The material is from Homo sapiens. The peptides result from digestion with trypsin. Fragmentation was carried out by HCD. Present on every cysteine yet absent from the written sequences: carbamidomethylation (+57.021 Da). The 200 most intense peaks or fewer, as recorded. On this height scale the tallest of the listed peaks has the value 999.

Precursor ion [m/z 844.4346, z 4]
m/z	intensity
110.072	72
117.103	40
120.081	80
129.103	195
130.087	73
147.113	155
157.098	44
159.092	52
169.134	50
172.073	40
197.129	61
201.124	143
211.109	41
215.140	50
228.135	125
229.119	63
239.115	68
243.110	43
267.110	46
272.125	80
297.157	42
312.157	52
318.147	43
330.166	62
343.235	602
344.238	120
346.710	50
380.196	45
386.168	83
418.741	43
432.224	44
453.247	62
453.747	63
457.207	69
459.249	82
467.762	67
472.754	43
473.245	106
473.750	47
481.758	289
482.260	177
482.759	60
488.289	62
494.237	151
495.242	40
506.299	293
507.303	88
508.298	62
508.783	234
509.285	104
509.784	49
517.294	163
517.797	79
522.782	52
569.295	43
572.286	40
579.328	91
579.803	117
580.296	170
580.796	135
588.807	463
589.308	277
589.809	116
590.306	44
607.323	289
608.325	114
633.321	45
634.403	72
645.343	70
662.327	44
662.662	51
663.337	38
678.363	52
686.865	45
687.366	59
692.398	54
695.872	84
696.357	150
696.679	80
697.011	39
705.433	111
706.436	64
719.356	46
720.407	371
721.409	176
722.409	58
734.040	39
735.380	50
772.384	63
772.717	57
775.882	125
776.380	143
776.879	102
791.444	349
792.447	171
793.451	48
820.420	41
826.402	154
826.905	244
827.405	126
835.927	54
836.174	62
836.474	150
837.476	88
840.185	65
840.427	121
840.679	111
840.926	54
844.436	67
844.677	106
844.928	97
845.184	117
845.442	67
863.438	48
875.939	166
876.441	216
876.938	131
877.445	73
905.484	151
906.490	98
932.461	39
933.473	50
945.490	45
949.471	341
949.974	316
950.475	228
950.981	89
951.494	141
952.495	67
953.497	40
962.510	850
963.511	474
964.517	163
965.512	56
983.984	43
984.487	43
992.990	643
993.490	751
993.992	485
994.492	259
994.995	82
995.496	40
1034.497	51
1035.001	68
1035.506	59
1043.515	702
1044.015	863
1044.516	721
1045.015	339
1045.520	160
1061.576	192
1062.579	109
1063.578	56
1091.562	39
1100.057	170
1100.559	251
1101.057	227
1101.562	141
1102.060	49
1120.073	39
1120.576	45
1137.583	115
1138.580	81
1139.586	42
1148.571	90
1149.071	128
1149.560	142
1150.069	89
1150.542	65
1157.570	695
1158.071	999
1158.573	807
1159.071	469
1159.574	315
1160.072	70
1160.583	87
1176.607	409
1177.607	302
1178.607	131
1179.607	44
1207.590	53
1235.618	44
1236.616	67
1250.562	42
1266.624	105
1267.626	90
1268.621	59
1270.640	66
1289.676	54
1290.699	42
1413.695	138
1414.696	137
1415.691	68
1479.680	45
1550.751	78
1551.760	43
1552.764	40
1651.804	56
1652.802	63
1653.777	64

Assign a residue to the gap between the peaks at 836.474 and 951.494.
Gap: 115.020 | Match: aspartate (D) | Residue mass: 115.027

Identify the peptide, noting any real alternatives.
1. VQEHLLANGVDLTSFVTHFEWDMAKYPVK, probability 99%

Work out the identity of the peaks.
1158.071 → y19++ iso1
1044.015 → y17++ iso1
962.510 → b9
1158.573 → y19++ iso2
993.490 → y16++ iso1
1044.516 → y17++ iso2
1043.515 → y17++
1157.570 → y19++
992.990 → y16++
343.235 → y3
993.992 → y16++ iso2
963.511 → b9 iso1
1159.071 → y19++ iso3
588.807 → b11++
1176.607 → b11
720.407 → b6
791.444 → b7
949.471 → y15++
1045.015 → y17++ iso3
949.974 → y15++ iso1
1177.607 → b11 iso1
506.299 → y4
481.758 → b9++
607.323 → b5
589.308 → b11++ iso1
994.492 → y16++ iso3
1100.559 → y18++ iso1
826.905 → y13++ iso1
950.475 → y15++ iso2
1101.057 → y18++ iso2
876.441 → y14++ iso1
129.103 → y1-H2O
1061.576 → b10
482.260 → b9++ iso1
721.409 → b6 iso1
792.447 → b7 iso1
1100.057 → y18++
580.296 → b11-NH3++
875.939 → y14++
964.517 → b9 iso2
147.113 → y1
826.402 → y13++
905.484 → b8
494.237 → b4
836.474 → y7
776.380 → y12++ iso1
201.124 → int VT
1101.562 → y18++ iso3
951.494 → y8
1413.695 → y11
1414.696 → y11 iso1
580.796 → b11-NH3++ iso1
1178.607 → b11 iso2
876.938 → y14++ iso2
1149.071 → y19-H2O++ iso1
827.405 → y13++ iso2
228.135 → b2
775.882 → y12++
344.238 → y3 iso1
579.803 → b11-H2O++
589.809 → b11++ iso2
1137.583 → y9
608.325 → b5 iso1
705.433 → y6
1062.579 → b10 iso1
473.245 → b9-NH3++
1266.624 → y10
776.879 → y12++ iso2
906.490 → b8 iso1
579.328 → a5
1148.571 → y19-H2O++
1267.626 → y10 iso1
950.981 → y15++ iso3
837.476 → y7 iso1
507.303 → y4 iso1
695.872 → b13++
386.168 → int NGVD
1138.580 → y9 iso1
120.081 → immonium F
272.125 → int GVD
1550.751 → y12
877.445 → y14++ iso3
130.087 → y1-NH3
110.072 → immonium H
645.343 → b12++
1415.691 → y11 iso2
239.115 → int TH
844.436 → precursor++++
952.495 → y8 iso1
706.436 → y6 iso1
453.747 → b8++ iso1
1652.802 → y13 iso1
229.119 → int DL
488.289 → y4-H2O
330.166 → int DLT
453.247 → b8++
197.129 → int PV
482.759 → b9++ iso2
1268.621 → y10 iso2
687.366 → b13-NH3++
722.409 → b6 iso2
1063.578 → b10 iso2
965.512 → b9 iso3
1651.804 → y13
159.092 → immonium W
312.157 → int DLT-H2O
522.782 → b10-NH3++
662.662 → y16+++ iso1
215.140 → int LT
169.134 → int PV-CO
793.451 → b7 iso2
473.750 → b9-NH3++ iso1
267.110 → int EH
380.196 → int EHL
686.865 → b13-H2O++
945.490 → b9-NH3
633.321 → y15+++
662.327 → y16+++
1179.607 → b11 iso3
590.306 → b11++ iso3
157.098 → int GV
1235.618 → y21++
569.295 → y9++
243.110 → int ANG
983.984 → y16-H2O++
418.741 → y7++
1551.760 → y12 iso1
472.754 → b9-H2O++
984.487 → y16-H2O++ iso1
1139.586 → y9 iso2
211.109 → b2-NH3
172.073 → int NG
495.242 → b4 iso1
953.497 → y8 iso2
1552.764 → y12 iso2

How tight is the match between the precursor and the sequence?
The theoretical value, m/z 844.4274, yields a relative error of +8.5 ppm.

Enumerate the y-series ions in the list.
y1, y3, y4, y6, y7, y8, y9, y10, y11, y12, y13, y14, y15, y16, y17, y18, y19 and y21.

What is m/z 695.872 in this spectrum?
The ion b13++ gives the peak at m/z 695.872; it corresponds to the first 13 residues (VQEHLLANGVDLT), charge 2+.

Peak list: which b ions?
b2, b4, b5, b6, b7, b8, b9, b10, b11, b12 and b13.